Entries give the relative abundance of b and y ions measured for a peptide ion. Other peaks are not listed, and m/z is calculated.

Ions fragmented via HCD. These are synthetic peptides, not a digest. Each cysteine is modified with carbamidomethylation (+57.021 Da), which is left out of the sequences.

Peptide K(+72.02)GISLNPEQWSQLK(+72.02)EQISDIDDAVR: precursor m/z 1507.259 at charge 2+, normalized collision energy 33
175.119 ; intensité 320 "y1"
258.145 ; intensité 407 "b2"
274.187 ; intensité 65 "y2"
345.224 ; intensité 565 "y3"
371.229 ; intensité 674 "b3"
458.261 ; intensité 250 "b4"
460.251 ; intensité 616 "y4"
571.345 ; intensité 93 "b5"
575.278 ; intensité 341 "y5"
685.388 ; intensité 303 "b6"
688.362 ; intensité 634 "y6"
782.441 ; intensité 38 "b7"
803.389 ; intensité 284 "y7"
890.421 ; intensité 999 "y8"
911.483 ; intensité 97 "b8"
1003.505 ; intensité 412 "y9"
1039.542 ; intensité 104 "b9"
1116.543 ; intensité 13 "y18^2"
1131.564 ; intensité 373 "y10"
1165.069 ; intensité 48 "y19^2"
1225.621 ; intensité 100 "b10"
1260.607 ; intensité 563 "y11"
1312.653 ; intensité 65 "b11"
1440.712 ; intensité 49 "b12"
1460.723 ; intensité 542 "y12"
1553.796 ; intensité 33 "b13"
1573.807 ; intensité 280 "y13"
1701.865 ; intensité 133 "y14"
1753.912 ; intensité 21 "b14"
1788.897 ; intensité 315 "y15"
1974.977 ; intensité 148 "y16"

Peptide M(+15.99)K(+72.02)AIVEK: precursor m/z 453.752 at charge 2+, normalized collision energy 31
147.113 ; intensité 907 "y1"
276.155 ; intensité 503 "y2"
316.178 ; intensité 12 "b5^2"
348.159 ; intensité 419 "b2"
375.224 ; intensité 459 "y3"
380.234 ; intensité 31 "y6^2"
380.699 ; intensité 15 "b6^2"
419.196 ; intensité 346 "b3"
488.308 ; intensité 637 "y4"
532.280 ; intensité 314 "b4"
559.345 ; intensité 999 "y5"
631.348 ; intensité 99 "b5"
759.461 ; intensité 189 "y6"
760.391 ; intensité 15 "b6"

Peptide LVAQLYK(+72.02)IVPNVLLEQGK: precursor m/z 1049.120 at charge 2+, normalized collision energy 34
147.113 ; intensité 66 "y1"
204.134 ; intensité 72 "y2"
213.160 ; intensité 286 "b2"
284.197 ; intensité 105 "b3"
332.193 ; intensité 114 "y3"
412.255 ; intensité 219 "b4"
461.235 ; intensité 189 "y4"
525.340 ; intensité 115 "b5"
574.320 ; intensité 191 "y5"
687.404 ; intensité 156 "y6"
688.403 ; intensité 97 "b6"
786.472 ; intensité 56 "y7"
888.519 ; intensité 68 "b7"
900.515 ; intensité 52 "y8"
997.568 ; intensité 999 "y9"
1001.603 ; intensité 27 "b8"
1096.636 ; intensité 378 "y10"
1209.720 ; intensité 286 "y11"
1409.836 ; intensité 171 "y12"
1410.836 ; intensité 104 "b12"
1572.900 ; intensité 105 "y13"
1685.984 ; intensité 39 "y14"

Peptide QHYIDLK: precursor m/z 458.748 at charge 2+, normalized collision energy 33
147.113 ; intensité 696 "y1"
260.197 ; intensité 999 "y2"
266.125 ; intensité 104 "b2"
375.224 ; intensité 177 "y3"
394.719 ; intensité 56 "y6^2"
429.188 ; intensité 70 "b3"
488.308 ; intensité 117 "y4"
542.272 ; intensité 9 "b4"
651.371 ; intensité 284 "y5"
657.299 ; intensité 29 "b5"
770.383 ; intensité 15 "b6"
788.430 ; intensité 33 "y6"

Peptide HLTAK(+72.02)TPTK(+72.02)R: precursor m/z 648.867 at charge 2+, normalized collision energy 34
175.119 ; intensité 383 "y1"
251.150 ; intensité 679 "b2"
352.198 ; intensité 55 "b3"
375.235 ; intensité 54 "y2"
573.336 ; intensité 154 "y4"
674.383 ; intensité 172 "y5"
945.536 ; intensité 174 "y7"
1046.584 ; intensité 999 "y8"
1159.668 ; intensité 235 "y9"